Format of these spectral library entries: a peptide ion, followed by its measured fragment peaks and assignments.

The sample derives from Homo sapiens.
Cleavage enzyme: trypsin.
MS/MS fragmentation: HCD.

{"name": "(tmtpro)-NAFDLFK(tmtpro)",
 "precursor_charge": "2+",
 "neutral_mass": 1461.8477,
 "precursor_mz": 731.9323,
 "peakList": [[110.071, 144], [120.081, 186, "F immonium"], [136.076, 80], [158.092, 46], [159.091, 92], [175.119, 228], [227.747, 57], [230.171, 355], [232.177, 93], [233.181, 202], [305.215, 314, "tag ion"], [323.227, 51], [329.193, 83], [376.254, 110], [376.289, 55], [388.289, 123], [391.264, 48, "a_1+"], [404.284, 75], [418.250, 50], [418.301, 78], [419.258, 381, "b_1+"], [451.321, 674, "y_1+"], [462.303, 115, "a_2+"], [490.296, 270, "b_2+"], [491.278, 237], [522.358, 68], [564.406, 48], [598.391, 331, "y_2+"], [604.362, 121], [609.369, 119, "a_3+"], [618.380, 75], [619.381, 228], [637.364, 199, "b_3+"], [647.410, 48], [711.473, 384, "y_3+"], [735.362, 59, "b_4-NH3+"], [752.390, 1000, "b_4+"], [826.502, 185, "y_4+"], [837.479, 65, "a_5+"], [865.475, 427, "b_5+"], [973.569, 162, "y_5+"], [984.548, 69, "a_6+"], [989.599, 76], [1012.543, 243, "b_6+"], [1030.557, 51], [1044.606, 108, "y_6+"], [1045.582, 49], [1059.595, 150], [1158.653, 96], [1230.685, 62], [1231.688, 89], [1233.692, 86], [1283.712, 72], [1284.703, 110], [1285.709, 130], [1287.718, 64], [1289.706, 99], [1300.733, 243], [1301.731, 719], [1302.728, 845], [1305.734, 396], [1306.737, 453], [1307.742, 491], [1329.731, 47]]}
Probability: 99%

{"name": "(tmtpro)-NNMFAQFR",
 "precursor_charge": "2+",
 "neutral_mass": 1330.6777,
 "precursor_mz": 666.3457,
 "peakList": [[110.071, 134], [112.087, 61, "R-NH3 immonium"], [115.087, 45], [116.071, 57], [120.081, 337, "F immonium"], [158.092, 146, "y_1-NH3+"], [175.119, 452, "y_1+"], [190.097, 58], [230.171, 156], [232.178, 43], [233.181, 88], [240.098, 95], [243.134, 42], [274.691, 93], [288.098, 67], [305.161, 107, "y_2-NH3+"], [305.215, 134, "tag ion"], [322.187, 70, "y_2+"], [347.171, 46, "int. FAQ"], [406.262, 107], [416.192, 49], [419.259, 76, "b_1+"], [420.241, 155], [433.221, 57, "y_3-NH3+"], [451.321, 230], [505.332, 299], [519.310, 112], [521.281, 66, "y_4+"], [533.301, 268, "b_2+"], [548.373, 363], [590.422, 47], [618.415, 610], [635.403, 41], [636.346, 69, "a_3+"], [638.354, 50], [648.309, 46], [657.831, 49, "p-NH3++"], [664.341, 290, "b_3+"], [668.348, 72, "y_5+"], [731.499, 225], [783.414, 60, "a_4+"], [799.390, 79, "y_6+"], [811.409, 185, "b_4+"], [860.542, 116], [882.445, 147, "b_5+"], [896.404, 61, "y_7-NH3+"], [913.433, 107, "y_7+"], [922.494, 119], [1010.488, 67], [1027.469, 50], [1099.511, 69], [1102.522, 79], [1153.519, 159], [1154.521, 166], [1157.533, 92], [1158.538, 108], [1159.536, 134], [1169.547, 275], [1170.546, 829], [1171.545, 1000], [1174.555, 513], [1175.559, 605], [1176.562, 680], [1203.552, 48]]}
Probability: 99%

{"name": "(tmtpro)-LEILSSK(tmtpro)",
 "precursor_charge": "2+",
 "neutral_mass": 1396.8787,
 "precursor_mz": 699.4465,
 "peakList": [[110.071, 268], [120.081, 82], [136.076, 105], [158.092, 44], [175.119, 320], [179.170, 44], [230.171, 367], [232.178, 141], [233.181, 213], [294.695, 117], [305.215, 527, "tag ion"], [388.289, 124], [390.304, 247, "a_1+"], [418.300, 549, "b_1+"], [434.260, 56], [451.321, 508, "y_1+"], [487.359, 88], [488.360, 139], [489.364, 160], [515.352, 80], [516.356, 210], [517.359, 294], [519.348, 107, "a_2+"], [520.304, 54], [538.353, 351, "y_2+"], [547.342, 1000, "b_2+"], [588.383, 76], [602.447, 80], [625.385, 681, "y_3+"], [630.443, 88], [632.432, 175, "a_3+"], [633.384, 79], [660.426, 812, "b_3+"], [679.341, 127], [738.469, 537, "y_4+"], [745.517, 77, "a_4+"], [773.510, 616, "b_4+"], [842.531, 84, "b_5-H2O+"], [851.553, 261, "y_5+"], [860.541, 275, "b_5+"], [929.562, 101, "b_6-H2O+"], [947.577, 82, "b_6+"], [965.587, 68], [980.596, 252, "y_6+"], [1093.680, 146], [1094.698, 48], [1165.725, 66], [1168.727, 83], [1218.753, 54], [1219.761, 65], [1222.764, 45], [1225.748, 51], [1235.766, 164], [1236.766, 527], [1237.769, 655], [1238.623, 93], [1238.749, 321], [1240.782, 248], [1241.636, 87], [1241.761, 306], [1242.788, 422], [1243.645, 72], [1243.763, 305], [1244.664, 60]]}
Probability: 99%

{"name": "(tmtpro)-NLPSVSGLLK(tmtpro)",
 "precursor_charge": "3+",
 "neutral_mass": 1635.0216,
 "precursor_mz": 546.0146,
 "peakList": [[120.081, 153], [143.117, 69, "int. GL-CO"], [145.060, 17, "int. SG"], [157.097, 27, "int. PS-CO"], [167.081, 113, "int. PS-H2O"], [169.097, 23, "int. SV-H2O"], [171.112, 17, "int. GL"], [178.086, 25], [185.092, 58, "int. PS"], [187.108, 20, "int. SV"], [199.180, 38], [226.119, 28], [230.170, 64], [232.177, 16], [233.180, 41], [238.155, 28], [256.165, 20], [258.144, 65, "int. SGL"], [266.149, 25], [282.707, 29, "y_2++"], [305.215, 118, "tag ion"], [315.201, 47], [335.171, 15], [344.719, 18], [349.712, 106], [353.181, 80], [358.717, 55], [385.249, 57], [388.288, 94], [391.260, 17, "a_1+"], [399.246, 51], [419.258, 417, "b_1+"], [433.756, 37], [434.294, 16, "y_1-NH3+"], [442.762, 54], [450.317, 36], [451.320, 942, "y_1+"], [451.768, 17], [461.304, 406], [504.347, 163, "a_2+"], [518.401, 20], [522.355, 18], [529.367, 48], [531.339, 28], [532.341, 1000, "b_2+"], [563.401, 17], [564.404, 663, "y_2+"], [629.394, 24, "b_3+"], [677.487, 72, "y_3+"], [688.430, 61, "a_4+"], [698.415, 510, "b_4-H2O+"], [716.425, 490, "b_4+"], [734.509, 136, "y_4+"], [787.499, 55, "a_5+"], [797.482, 38, "b_5-H2O+"], [803.526, 16, "y_5-H2O+"], [815.493, 86, "b_5+"], [821.540, 122, "y_5+"], [902.525, 69, "b_6+"], [931.552, 19, "a_7+"], [941.536, 71, "b_7-H2O+"], [959.547, 285, "b_7+"], [1044.641, 18, "a_8+"], [1072.629, 28, "b_8+"]]}
Probability: 99%

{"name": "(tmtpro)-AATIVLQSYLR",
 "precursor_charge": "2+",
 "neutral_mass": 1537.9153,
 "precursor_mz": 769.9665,
 "peakList": [[110.071, 160], [112.087, 39, "R-NH3 immonium"], [120.081, 171], [136.076, 147, "Y immonium"], [158.092, 64, "y_1-NH3+"], [175.119, 343, "y_1+"], [230.172, 115], [232.178, 39], [233.181, 89], [242.150, 46], [271.177, 54, "y_2-NH3+"], [288.203, 46, "y_2+"], [305.216, 146, "tag ion"], [348.259, 61, "a_1+"], [376.254, 133, "b_1+"], [380.750, 41], [390.306, 66], [418.300, 187], [439.198, 61], [447.290, 67, "b_2+"], [451.321, 148], [531.385, 132], [536.322, 42], [548.337, 106, "b_3+"], [564.407, 41], [576.384, 38], [579.325, 93], [596.350, 119], [609.391, 65], [661.422, 123, "b_4+"], [732.456, 40], [737.523, 46], [760.490, 206, "b_5+"], [779.444, 46, "y_6+"], [780.446, 53], [873.574, 61, "b_6+"], [879.509, 55], [897.519, 68], [992.595, 69], [1010.600, 68], [1093.644, 106], [1123.677, 107], [1164.680, 169], [1235.715, 103], [1307.754, 67], [1310.763, 69], [1334.762, 39], [1340.784, 41], [1360.774, 46], [1361.764, 112], [1362.766, 113], [1364.779, 47], [1365.776, 76], [1366.786, 83], [1377.790, 330], [1378.790, 825], [1379.792, 1000], [1382.801, 517], [1383.806, 612], [1384.809, 676], [1407.786, 54], [1408.802, 58], [1410.798, 47], [1412.810, 44]]}
Probability: 99%

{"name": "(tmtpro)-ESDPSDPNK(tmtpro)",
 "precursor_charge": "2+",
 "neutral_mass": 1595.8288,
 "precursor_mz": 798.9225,
 "peakList": [[153.325, 23], [175.119, 29], [188.361, 21], [208.519, 26], [227.751, 115], [230.172, 115], [233.181, 58], [262.151, 106], [278.985, 25], [305.217, 131, "tag ion"], [377.178, 23], [388.290, 49], [402.952, 24], [406.264, 42, "a_1+"], [434.257, 134, "b_1+"], [450.257, 25], [451.321, 166, "y_1+"], [500.279, 26], [501.279, 30], [505.287, 34], [521.294, 52, "b_2+"], [564.334, 31], [565.365, 69, "y_2+"], [618.306, 34, "b_3-H2O+"], [620.155, 25], [636.317, 668, "b_3+"], [636.383, 47], [645.395, 48, "y_3-NH3+"], [662.416, 1000, "y_3+"], [733.428, 38], [777.446, 58, "y_4+"], [789.906, 36], [801.393, 34], [804.403, 27], [806.408, 29], [820.402, 55, "b_5+"], [917.422, 40, "b_6-H2O+"], [934.421, 28], [935.428, 599, "b_6+"], [961.527, 405, "y_6+"], [1163.578, 28, "y_8+"], [1292.615, 44], [1364.651, 24], [1417.679, 26], [1418.619, 29], [1420.681, 30], [1434.679, 32], [1435.684, 112], [1436.683, 149], [1439.689, 78], [1441.691, 106]]}
Probability: 99%